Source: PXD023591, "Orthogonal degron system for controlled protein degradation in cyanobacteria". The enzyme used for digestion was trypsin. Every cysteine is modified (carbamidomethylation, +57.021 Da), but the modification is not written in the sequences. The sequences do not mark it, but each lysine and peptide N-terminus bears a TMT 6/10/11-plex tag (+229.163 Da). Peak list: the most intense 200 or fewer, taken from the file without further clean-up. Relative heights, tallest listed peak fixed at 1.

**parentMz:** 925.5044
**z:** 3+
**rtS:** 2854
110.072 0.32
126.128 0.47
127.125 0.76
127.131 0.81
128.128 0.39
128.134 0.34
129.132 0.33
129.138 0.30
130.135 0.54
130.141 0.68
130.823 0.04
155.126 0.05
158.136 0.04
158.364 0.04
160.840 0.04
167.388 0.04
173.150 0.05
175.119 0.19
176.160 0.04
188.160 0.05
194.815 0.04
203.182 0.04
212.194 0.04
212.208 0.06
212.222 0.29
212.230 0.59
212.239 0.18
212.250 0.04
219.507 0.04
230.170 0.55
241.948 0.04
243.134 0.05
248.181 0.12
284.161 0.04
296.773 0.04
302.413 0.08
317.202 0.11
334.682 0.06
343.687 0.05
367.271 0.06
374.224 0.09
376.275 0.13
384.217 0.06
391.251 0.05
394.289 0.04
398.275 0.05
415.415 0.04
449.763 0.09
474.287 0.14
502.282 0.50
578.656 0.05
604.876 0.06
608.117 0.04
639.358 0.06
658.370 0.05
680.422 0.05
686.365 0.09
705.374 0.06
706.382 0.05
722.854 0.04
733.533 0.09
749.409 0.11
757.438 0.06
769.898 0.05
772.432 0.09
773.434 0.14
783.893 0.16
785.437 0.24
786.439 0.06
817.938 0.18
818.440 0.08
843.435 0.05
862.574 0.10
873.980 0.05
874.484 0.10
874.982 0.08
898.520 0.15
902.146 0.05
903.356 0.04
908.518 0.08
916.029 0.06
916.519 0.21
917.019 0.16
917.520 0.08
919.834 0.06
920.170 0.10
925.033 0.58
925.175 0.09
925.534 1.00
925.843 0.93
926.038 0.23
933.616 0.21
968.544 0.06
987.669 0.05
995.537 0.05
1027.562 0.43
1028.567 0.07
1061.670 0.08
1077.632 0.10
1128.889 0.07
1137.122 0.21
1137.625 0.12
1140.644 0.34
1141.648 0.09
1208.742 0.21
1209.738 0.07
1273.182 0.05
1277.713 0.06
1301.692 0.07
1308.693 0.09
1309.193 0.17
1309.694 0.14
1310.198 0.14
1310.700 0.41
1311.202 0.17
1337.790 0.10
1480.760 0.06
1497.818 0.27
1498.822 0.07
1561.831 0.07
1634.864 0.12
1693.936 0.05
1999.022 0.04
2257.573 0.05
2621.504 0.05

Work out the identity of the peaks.
y1 +K at 376.275, y2 +K at 733.533, y2(2+) at 367.271, y3 +E at 862.574, y4 +A at 933.616, y5 +Q at 1061.670, y6 +F at 1208.742, y6(2+) at 604.876, y7 +E at 1337.790, y8 +C at 1497.818, y8(2+) at 749.409, y9 +H at 1634.864, y9(2+) at 817.938, y10(2+) +L at 874.484, y12(2+) +LE at 995.537, y15(2+) +PSV at 1137.122, b1 +S at 317.202, b2 +G at 374.224, b3 +Q at 502.282, b5 +PS at 686.365, b6 +V at 785.437, b7 +L at 898.520, b8 +E at 1027.562, b9 +L at 1140.644, b10 +H at 1277.713, b10(2+) at 639.358, b12(2+) +CE at 783.893, a3 at 474.287, a5 at 658.370, a6 at 757.438, prec-NH3(3+) at 919.834, LE internal at 243.134, PSV internal at 284.161, imm(H) at 110.072, intact tag at 230.170, reporter ion at 126.128, reporter ion at 127.125, reporter ion at 127.131, reporter ion at 128.128, reporter ion at 128.134, reporter ion at 129.132, reporter ion at 129.138, reporter ion at 130.135, reporter ion at 130.141, b6 isotope at 786.439, y9(2+) isotope at 818.440, y10(2+) isotope at 874.982, prec-NH3(3+) isotope at 920.170, b8 isotope at 1028.567, y15(2+) isotope at 1137.625, b9 isotope at 1141.648, y6 isotope at 1209.738, y8 isotope at 1498.822

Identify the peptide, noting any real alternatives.
1. SGQPSVLELHCEFQAEKK, probability 99%

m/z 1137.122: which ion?
The annotation at m/z 1137.122 is y15(2+), which stands for the last 15 residues (PSVLELHCEFQAEKK), charge 2+.

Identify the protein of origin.
UPF0367 protein Synpcc7942_1638 (Synpcc7942_1638, Q31MQ1), residues 38 to 55 (shared; other genes: 1).